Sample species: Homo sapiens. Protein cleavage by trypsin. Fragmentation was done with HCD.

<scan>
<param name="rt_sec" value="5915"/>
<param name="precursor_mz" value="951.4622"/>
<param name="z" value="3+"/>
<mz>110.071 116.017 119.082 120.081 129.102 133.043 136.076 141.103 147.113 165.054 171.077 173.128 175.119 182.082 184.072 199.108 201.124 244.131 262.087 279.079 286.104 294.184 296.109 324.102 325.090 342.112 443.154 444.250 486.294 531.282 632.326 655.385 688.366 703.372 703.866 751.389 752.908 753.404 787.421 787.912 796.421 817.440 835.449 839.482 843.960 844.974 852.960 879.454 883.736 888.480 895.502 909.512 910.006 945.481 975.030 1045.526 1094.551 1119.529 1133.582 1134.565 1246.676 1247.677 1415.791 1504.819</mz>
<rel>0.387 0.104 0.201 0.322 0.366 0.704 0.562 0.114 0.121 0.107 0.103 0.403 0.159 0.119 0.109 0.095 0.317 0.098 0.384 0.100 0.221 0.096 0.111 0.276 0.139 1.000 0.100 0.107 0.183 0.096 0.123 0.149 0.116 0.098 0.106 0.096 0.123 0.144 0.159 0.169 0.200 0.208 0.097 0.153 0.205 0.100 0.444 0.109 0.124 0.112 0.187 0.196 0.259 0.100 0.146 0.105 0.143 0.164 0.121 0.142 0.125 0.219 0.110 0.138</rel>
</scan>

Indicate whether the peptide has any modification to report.
Yes, this peptide carries carbamidomethylation on C25.

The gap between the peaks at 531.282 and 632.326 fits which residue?
The match is threonine (T): gap 101.044, residue mass 101.048.

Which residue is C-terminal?
Tyrosine, i.e. Y.

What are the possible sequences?
1. TVDKSTGKPTLYNVSLIMSDTASTC(cam)Y [0.99]

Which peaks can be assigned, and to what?
342.112: y2, 133.043: C(cam) immonium, 136.076: Y immonium, 852.960: b16 2+, 173.128: a2, 201.124: b2, 324.102: y2-H2O, 910.006: b17 2+ isotope, 817.440: b8, 843.960: b16-H2O 2+, 796.421: b15 2+, 909.512: b17 2+, 787.912: b15-NH3 2+, 787.421: b15-H2O 2+, 975.030: b18 2+, 753.404: b14 2+ isotope, 1504.819: b14, 752.908: b14 2+, 632.326: b6, 182.082: y1, 688.366: internal-PTLYNV, 444.250: b4, 443.154: y3, 703.372: b13 2+, 531.282: b5

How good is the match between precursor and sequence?
We calculate m/z 951.4613, so the error is +1.0 ppm.

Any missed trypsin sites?
The chain stayed uncut after K4, which makes 1.

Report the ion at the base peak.
You are looking at y2 at m/z 342.112, which corresponds to the last 2 residues (CY), charge 1+.